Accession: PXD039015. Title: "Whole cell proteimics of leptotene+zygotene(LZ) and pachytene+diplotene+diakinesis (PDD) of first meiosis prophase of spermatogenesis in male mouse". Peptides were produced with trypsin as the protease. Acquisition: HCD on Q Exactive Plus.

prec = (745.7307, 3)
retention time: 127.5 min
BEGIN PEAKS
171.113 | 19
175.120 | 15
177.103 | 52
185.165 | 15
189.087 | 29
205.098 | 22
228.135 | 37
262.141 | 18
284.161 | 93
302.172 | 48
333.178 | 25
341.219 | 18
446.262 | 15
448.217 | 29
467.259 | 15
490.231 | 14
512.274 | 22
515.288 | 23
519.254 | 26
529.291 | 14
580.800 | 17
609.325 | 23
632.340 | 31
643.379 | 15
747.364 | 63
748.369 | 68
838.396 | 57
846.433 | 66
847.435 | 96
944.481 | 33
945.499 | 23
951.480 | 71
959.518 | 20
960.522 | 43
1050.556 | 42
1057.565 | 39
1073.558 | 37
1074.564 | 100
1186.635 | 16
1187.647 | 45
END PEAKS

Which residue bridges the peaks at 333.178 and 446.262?
The residue matching the gap of 113.084 is leucine or isoleucine (L/I), residue mass 113.084.

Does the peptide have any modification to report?
No reportable modification.

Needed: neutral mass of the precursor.
A neutral mass of 2234.170 Da follows from (m/z − 1.00728) × 3.

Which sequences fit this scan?
GFGDLKTPAGLQVLNDYLADK
Chance of being right: 0.99
Other candidates: none

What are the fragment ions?
  262.141 y2 +DK
  333.178 y3 +A
  446.262 y4 +L
  609.325 y5 +Y
  838.396 y7 +ND
  951.480 y8 +L
  1050.556 y9 +V
  205.098 b2 +GF
  490.231 b5 +GDL
  944.481 b10
  1057.565 b11 +L
  529.291 b11^2+
  580.800 y10-H2O^2+
  177.103 a2
  341.219 int(LQV)
  467.259 int(PAGLQ)
Likely interfering peptide: TSLLNLVDLAGSER, 2+, precursor 744.41. Ions: y1 175.120, b2 189.087, b3 302.172, y4 448.217, y5 519.254, y6 632.340, y7 747.364, y8 846.433, y9 959.518, y10 1073.558